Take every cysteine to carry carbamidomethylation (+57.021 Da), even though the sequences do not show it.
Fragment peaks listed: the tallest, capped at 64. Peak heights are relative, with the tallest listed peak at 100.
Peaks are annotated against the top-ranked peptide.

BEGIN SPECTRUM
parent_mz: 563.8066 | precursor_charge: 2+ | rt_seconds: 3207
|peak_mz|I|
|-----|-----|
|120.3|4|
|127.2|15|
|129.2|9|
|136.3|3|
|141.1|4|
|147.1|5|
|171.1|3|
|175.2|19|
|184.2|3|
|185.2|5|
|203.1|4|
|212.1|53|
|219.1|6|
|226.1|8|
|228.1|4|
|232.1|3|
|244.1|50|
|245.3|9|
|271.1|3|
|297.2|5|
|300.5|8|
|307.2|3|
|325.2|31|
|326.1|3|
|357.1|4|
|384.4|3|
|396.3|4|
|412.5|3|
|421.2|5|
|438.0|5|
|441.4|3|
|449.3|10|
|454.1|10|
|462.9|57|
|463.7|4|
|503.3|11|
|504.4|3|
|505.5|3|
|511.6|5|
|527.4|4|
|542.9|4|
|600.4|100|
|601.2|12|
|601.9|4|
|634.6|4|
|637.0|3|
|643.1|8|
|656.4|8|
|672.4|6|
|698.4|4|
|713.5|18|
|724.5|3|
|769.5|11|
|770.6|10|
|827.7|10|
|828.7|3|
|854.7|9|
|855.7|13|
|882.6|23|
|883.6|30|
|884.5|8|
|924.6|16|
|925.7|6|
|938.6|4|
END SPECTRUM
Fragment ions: 232.1 (y2), 503.3 (y5), 600.4 (y6), 713.5 (y7), 827.7 (y8), 924.6 (y9), 462.9 (y9++), 203.1 (b2), 527.4 (b5), 185.2 (b2-H2O), 396.3 (b4-H2O), 175.2 (y1 or a2), 504.4 (y5 iso1), 828.7 (y8 iso1), 925.7 (y9 iso1)
Peptide candidates:
- AMPNLPASIGR (99%)
Mods: none
Formula: C48H83N15O14S
Theoretical neutral mass: 1125.5965 Da
Explained intensity: 37%
Backbone bonds with an ion: 6 of 10
Source protein: Pyrroline-5-carboxylate reductase (proC, A0AAX3WC11)
Protein positions: 125-135
Stretches of unproven order: A1-M2, A7-I9, G10-R11

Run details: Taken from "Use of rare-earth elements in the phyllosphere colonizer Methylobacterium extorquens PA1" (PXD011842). The sample material stems from Methylorubrum extorquens PA1. Experimental condition: strain: PA1; material: bacterial cells. Proteins were subjected to digestion with trypsin. Acquisition: HCD on Orbitrap Fusion. MS2 resolution: low (0.5 m/z tolerance).